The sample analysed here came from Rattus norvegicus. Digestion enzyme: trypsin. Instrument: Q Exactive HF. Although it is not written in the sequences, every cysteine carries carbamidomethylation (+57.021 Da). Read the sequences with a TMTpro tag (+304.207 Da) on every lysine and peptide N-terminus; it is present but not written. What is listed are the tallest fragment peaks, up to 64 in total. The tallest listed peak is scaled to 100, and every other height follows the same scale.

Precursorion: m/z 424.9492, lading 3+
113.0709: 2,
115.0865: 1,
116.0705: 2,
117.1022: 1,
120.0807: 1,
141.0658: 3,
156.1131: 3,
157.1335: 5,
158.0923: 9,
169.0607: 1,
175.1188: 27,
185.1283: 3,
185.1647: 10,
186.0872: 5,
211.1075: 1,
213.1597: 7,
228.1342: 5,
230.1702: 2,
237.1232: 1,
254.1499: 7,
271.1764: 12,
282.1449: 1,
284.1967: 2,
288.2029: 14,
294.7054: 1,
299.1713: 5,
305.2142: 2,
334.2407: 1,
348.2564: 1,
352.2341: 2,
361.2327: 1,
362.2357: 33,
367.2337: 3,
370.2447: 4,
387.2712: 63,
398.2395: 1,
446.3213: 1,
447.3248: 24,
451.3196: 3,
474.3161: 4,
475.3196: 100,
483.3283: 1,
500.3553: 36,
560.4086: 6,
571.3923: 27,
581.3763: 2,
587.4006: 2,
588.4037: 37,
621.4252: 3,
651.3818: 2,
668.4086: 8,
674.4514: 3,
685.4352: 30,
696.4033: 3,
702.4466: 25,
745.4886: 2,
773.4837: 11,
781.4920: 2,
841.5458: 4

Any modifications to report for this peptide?
Negative.

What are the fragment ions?
175.1188 (y1) | 288.2029 (y2) | 387.2712 (y3) | 500.3553 (y4) | 571.3923 (y5) | 685.4352 (y6) | 362.2357 (b1) | 475.3196 (b2) | 588.4037 (b3) | 702.4466 (b4) | 773.4837 (b5) | 158.0923 (y1-NH3) | 271.1764 (y2-NH3) | 370.2447 (y3-NH3) | 483.3283 (y4-NH3) | 668.4086 (y6-NH3) | 781.4920 (y7-NH3) | 334.2407 (a1) | 447.3248 (a2) | 560.4086 (a3) | 674.4514 (a4) | 745.4886 (a5) | 157.1335 (internal-AI-CO) | 185.1283 (internal-AI) | 185.1647 (internal-IV-CO) | 186.0872 (internal-NA) | 213.1597 (internal-IV) | 228.1342 (internal-LN) | 284.1967 (internal-AIV) | 299.1713 (internal-LNA) | 398.2395 (internal-NAIV) | 305.2142 (whole tag)

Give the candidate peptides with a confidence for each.
1. GLLNAIVIR, almost certain, 99%

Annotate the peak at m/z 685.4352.
The ion at m/z 685.4352 is y6, corresponding to the last 6 residues (NAIVIR), charge 1+.

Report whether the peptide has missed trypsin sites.
Missed sites: 0.

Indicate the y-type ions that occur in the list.
y1, y2, y3, y4, y5 and y6.